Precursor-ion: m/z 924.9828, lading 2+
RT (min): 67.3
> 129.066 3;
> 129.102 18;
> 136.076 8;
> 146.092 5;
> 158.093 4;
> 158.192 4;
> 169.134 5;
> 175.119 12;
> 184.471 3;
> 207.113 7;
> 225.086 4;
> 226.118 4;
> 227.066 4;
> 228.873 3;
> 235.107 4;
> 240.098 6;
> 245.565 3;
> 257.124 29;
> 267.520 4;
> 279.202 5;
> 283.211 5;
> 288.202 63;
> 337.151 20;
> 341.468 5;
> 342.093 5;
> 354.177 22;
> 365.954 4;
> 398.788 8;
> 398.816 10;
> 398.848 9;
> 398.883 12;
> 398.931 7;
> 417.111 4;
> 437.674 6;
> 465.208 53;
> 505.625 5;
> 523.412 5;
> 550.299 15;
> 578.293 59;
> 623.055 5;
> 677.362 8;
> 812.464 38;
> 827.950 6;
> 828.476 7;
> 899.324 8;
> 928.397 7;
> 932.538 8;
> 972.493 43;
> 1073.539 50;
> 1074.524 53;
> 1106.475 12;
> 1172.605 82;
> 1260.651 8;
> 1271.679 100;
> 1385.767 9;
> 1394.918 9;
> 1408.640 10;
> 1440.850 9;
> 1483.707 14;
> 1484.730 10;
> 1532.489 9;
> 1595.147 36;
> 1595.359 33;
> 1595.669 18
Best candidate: [-17.0265]-QPQQIVVTC[+57.0215]PAQIDIR - 0.99
PTMs: cyclisation to pyroglutamate on the N-terminus and carbamidomethylation on C9 | Calculated mass: 1847.9564 Da | Mass error: -2.9 ppm | Intensity explained: 58% | Backbone bonds with an ion: 9 of 15 | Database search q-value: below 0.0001 | Protein match: Hemicentin-1 (A0A5K4FDL1) | Location: 441-456 | Neutral mass: 1847.951 Da
Annotation: y11 (1271.679), y10 (1172.605), y2 (288.202), b5 (578.293), b4 (465.208), y9 (1073.539), y8 (972.493), y7 (812.464), QQ internal (257.124), PQQ internal (354.177), b3 (337.151), a5 (550.299), y1 (175.119), b6 (677.362), y1-NH3 (158.093), PQ internal (226.118)

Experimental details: The sample was obtained from Schistosoma mansoni. Sample conditions: material: esophageal fragment of adult worm; time: adult, 45 days after mouse infection. The proteins underwent trypsin digestion. Note that the instrument was Q Exactive HF.